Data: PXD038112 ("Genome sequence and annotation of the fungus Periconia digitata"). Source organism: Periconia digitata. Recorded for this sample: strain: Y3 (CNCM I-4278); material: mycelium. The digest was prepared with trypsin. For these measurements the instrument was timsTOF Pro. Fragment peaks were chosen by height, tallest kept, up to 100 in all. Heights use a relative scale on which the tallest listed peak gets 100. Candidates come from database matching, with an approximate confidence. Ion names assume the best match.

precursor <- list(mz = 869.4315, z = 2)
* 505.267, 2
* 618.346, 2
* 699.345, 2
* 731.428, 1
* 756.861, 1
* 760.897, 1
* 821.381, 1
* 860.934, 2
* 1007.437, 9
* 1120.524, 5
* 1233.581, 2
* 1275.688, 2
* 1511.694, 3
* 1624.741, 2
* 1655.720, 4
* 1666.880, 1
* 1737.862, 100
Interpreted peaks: 821.381 = y7, 1007.437 = y9 +GE, 1120.524 = y10 +L, 1511.694 = y13 +DYL, 505.267 = b4, 618.346 = b5 +L, 731.428 = b6 +L, 860.934 = p-NH3²⁺, 1737.862 = p
Putative peptide: LLDYLLGEDHGTTYK - strong, 90%
Modifications: none | Theoretical neutral mass: 1736.8621 Da | Error: -7.9 ppm | Share of listed intensity explained: 90% | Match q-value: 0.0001 | Source protein: DUF21-domain-containing protein (PDIGIT_LOCUS4987, A0A9W4XHC2) | Position in protein: 289-303 | Species: Periconia digitata | Precursor neutral mass: 1736.848 Da